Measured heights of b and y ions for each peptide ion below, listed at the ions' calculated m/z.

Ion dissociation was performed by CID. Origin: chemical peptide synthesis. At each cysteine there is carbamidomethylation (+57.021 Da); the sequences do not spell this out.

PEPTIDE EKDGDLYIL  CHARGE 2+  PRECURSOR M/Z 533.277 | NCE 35
{245.186, 59} [y2]
{258.145, 6} [b2]
{373.172, 4} [b3]
{408.249, 31} [y3]
{411.187, 11} [b7^2]
{467.729, 100} [b8^2]
{468.755, 33} [y8^2]
{521.333, 11} [y4]
{545.220, 6} [b5]
{658.304, 17} [b6]
{693.382, 2} [y6]
{808.409, 15} [y7]
{821.368, 65} [b7]
{934.452, 80} [b8]

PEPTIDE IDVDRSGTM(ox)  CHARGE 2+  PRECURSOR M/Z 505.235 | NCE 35
{166.053, 34} [y1]
{229.118, 42} [b2]
{267.101, 8} [y2]
{284.131, 2} [y5^2]
{300.161, 2} [b5^2]
{324.122, 7} [y3]
{328.187, 9} [b3]
{372.188, 4} [b7^2]
{391.179, 38} [y7^2]
{411.154, 12} [y4]
{422.712, 11} [b8^2]
{443.214, 12} [b4]
{448.693, 7} [y8^2]
{567.255, 21} [y5]
{599.315, 22} [b5]
{682.282, 56} [y6]
{686.347, 17} [b6]
{743.368, 11} [b7]
{781.351, 100} [y7]
{844.416, 68} [b8]
{896.378, 29} [y8]

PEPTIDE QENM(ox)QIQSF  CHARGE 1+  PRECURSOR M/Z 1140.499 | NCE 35
{519.187, 37} [b4]
{622.320, 16} [y5]
{647.245, 32} [b5]
{760.329, 100} [b6]
{769.355, 16} [y6]
{883.398, 47} [y7]
{888.388, 100} [b7]
{975.420, 79} [b8]